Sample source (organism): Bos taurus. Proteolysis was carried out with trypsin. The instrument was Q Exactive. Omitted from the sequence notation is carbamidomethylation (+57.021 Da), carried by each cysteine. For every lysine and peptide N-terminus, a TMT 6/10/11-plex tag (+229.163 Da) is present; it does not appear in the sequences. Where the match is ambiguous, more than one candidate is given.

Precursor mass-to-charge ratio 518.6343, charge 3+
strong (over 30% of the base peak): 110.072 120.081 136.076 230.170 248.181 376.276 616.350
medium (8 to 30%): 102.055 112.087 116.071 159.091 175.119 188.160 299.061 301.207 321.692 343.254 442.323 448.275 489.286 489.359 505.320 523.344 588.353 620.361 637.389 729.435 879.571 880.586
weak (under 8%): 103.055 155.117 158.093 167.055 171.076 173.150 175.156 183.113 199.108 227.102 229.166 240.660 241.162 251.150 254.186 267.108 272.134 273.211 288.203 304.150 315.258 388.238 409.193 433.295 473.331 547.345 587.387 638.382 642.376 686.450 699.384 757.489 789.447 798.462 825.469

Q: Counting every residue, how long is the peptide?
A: Length: 10 residues.

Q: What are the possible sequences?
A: ASEVLSTNFK (0.99)

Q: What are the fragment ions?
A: {"376.276": "y(1)", "523.344": "y(2)", "637.389": "y(3)", "825.469": "y(5)", "301.207": "b(1)", "388.238": "b(2)", "616.350": "b(4)", "729.435": "b(5)", "620.361": "y(3)-NH3", "798.462": "b(6)-H2O", "273.211": "a(1)", "489.286": "a(3)", "588.353": "a(4)", "102.055": "imm. E", "120.081": "imm. F", "230.170": "intact tag"}

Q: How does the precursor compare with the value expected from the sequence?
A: Theoretical m/z 518.6362; mass error -3.6 ppm.

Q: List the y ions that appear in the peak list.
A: y1, y2, y3 and y5.